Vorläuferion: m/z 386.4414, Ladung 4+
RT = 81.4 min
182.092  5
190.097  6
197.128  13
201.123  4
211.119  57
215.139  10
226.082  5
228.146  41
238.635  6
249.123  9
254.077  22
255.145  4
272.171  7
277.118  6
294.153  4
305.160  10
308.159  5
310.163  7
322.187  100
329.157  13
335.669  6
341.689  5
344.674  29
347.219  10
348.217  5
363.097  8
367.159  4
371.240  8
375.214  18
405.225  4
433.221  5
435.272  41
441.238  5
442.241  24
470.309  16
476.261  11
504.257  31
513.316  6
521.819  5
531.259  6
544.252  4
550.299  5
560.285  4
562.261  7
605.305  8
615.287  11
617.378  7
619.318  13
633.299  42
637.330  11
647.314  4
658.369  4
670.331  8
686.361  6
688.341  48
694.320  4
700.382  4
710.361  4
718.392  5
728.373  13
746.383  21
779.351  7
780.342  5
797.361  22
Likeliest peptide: ARFEELC(cam)SDLFR
Reliability: near certain, 99%
Not ruled out: -
Formula: C67H103N19O21S
Theoretical neutral mass: 1541.7297 Da
Mass error: +4.4 ppm
Bond coverage: 9 of 11
Neutral mass: 1541.736 Da
Labelled peaks: b2-NH3 at 211.119, b2 at 228.146, internal-FE-CO at 249.123, internal-FE at 277.118, y2-NH3 at 305.160, y5-H2O++ at 310.163, y2 at 322.187, a3 at 347.219, internal-C(cam)SD at 363.097, b3 at 375.214, internal-RFE at 433.221, y3 at 435.272, a4 at 476.261, b4 at 504.257, y4 at 550.299, internal-RFEE at 562.261, a5 at 605.305, b5-H2O at 615.287, y5-H2O at 619.318, b5 at 633.299, y5 at 637.330, a6 at 718.392, b6-H2O at 728.373, b6 at 746.383, y6-H2O at 779.351, y6-NH3 at 780.342, y6 at 797.361

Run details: Organism of origin: Homo sapiens. The protein sample was treated with trypsin for digestion. MS/MS fragmentation: HCD.